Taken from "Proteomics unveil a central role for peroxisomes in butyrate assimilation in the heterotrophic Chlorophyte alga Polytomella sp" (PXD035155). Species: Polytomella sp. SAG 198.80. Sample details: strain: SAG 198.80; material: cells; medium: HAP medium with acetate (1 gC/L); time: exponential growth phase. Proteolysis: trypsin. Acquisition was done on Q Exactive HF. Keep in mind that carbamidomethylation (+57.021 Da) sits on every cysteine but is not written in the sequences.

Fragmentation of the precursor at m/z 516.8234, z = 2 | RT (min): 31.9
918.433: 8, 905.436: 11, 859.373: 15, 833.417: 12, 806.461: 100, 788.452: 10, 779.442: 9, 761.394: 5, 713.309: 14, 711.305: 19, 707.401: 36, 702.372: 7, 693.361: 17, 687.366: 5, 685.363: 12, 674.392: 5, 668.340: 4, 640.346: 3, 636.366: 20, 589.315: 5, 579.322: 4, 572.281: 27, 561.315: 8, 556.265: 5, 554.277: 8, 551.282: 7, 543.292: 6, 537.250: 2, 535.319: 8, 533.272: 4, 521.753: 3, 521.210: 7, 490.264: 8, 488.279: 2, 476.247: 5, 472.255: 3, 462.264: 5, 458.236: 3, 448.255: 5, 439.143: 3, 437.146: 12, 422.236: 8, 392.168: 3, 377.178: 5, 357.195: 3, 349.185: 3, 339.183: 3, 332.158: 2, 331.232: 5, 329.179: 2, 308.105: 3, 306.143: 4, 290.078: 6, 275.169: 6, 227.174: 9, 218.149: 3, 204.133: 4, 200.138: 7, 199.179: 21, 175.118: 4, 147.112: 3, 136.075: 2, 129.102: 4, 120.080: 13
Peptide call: LIVATGFIAK
P(correct): 0.99
Formula: C50H85N11O12 | Matched intensity: 44% | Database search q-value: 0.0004 | Protein match: ACT domain-containing protein (PPAR00522_LOCUS12570, A0A7S0V0Y4) | Residues: 278-287 | Precursor neutral mass: 1031.632 Da
Ion assignments: 147.112 = y1 | 218.149 = y2 | 331.232 = y3 | 535.319 = y5 | 636.366 = y6 | 707.401 = y7 | 806.461 = y8 | 227.174 = b2 | 129.102 = y1-H2O | 200.138 = y2-H2O | 788.452 = y8-H2O | 199.179 = a2 | 306.143 = TGF internal | 329.179 = VATG internal | 377.178 = ATGF internal | 120.080 = immonium F